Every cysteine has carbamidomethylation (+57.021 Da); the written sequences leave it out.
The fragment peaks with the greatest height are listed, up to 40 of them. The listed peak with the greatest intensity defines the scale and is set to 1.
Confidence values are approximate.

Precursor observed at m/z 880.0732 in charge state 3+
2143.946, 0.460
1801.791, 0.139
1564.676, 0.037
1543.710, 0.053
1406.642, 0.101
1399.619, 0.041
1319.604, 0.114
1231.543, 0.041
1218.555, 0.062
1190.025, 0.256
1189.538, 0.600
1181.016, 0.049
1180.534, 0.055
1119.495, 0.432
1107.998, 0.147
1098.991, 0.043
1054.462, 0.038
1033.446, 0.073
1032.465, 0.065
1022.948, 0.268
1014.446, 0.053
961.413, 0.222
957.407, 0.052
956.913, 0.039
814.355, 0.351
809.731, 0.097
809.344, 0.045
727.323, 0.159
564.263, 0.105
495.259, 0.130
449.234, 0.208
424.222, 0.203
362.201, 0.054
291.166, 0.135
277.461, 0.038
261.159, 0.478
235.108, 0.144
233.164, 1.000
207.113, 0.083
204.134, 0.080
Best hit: FIYAVNENGSHSTVSAFSYDSASGK (very strong)
Modifications: none; Calculated monoisotopic mass: 2637.1983 Da; Precursor mass error: -0.2 ppm; Source protein: 6-phosphogluconolactonase (SAMN05444388_105195, A0A1M5P155); Position in protein: 74-98; Protein's organism: Flavobacterium johnsoniae; Observed mass: 2637.198 Da; Order not shown by the fragments: F1-I2, N6-E7, N8-S10, G24-K25
Peaks accounted for:
y2 +GK	204.134
y3 +S	291.166
y4 +A	362.201
y5 +S	449.234
y6 +D	564.263
y7 +Y	727.323
y8 +S	814.355
y9 +F	961.413
y10 +A	1032.465
y11 +S	1119.495
y12 +V	1218.555
y14 +ST	1406.642
y15 +H	1543.710
y18 +NGS	1801.791
y20++ +NE	1022.948
y21 +V	2143.946
y22++ +A	1107.998
y23++ +Y	1189.538
b2 +FI	261.159
b3 +Y	424.222
b4 +A	495.259
b12	1319.604
y10-H2O	1014.446
y19-H2O++	956.913
y19-NH3++	957.407
y22-H2O++	1098.991
y23-H2O++	1180.534
y23-NH3++	1181.016
a2	233.164
int YA-CO	207.113
int YA	235.108

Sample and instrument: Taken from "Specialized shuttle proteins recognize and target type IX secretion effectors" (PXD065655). The sample is from Flavobacterium johnsoniae. The sample: strain: CJ1827 (streptomycin-resistant derivative of ATCC 17061); material: cell lysate; medium: Casitone Yeast Extract (CYE); extract: anti-GFP co-immunoprecipitation after DSSO cross-linking. The protease used was trypsin. What were the spectra measured on? Q Exactive Plus. Charge deconvolution was applied to those fragments whose charge was readable.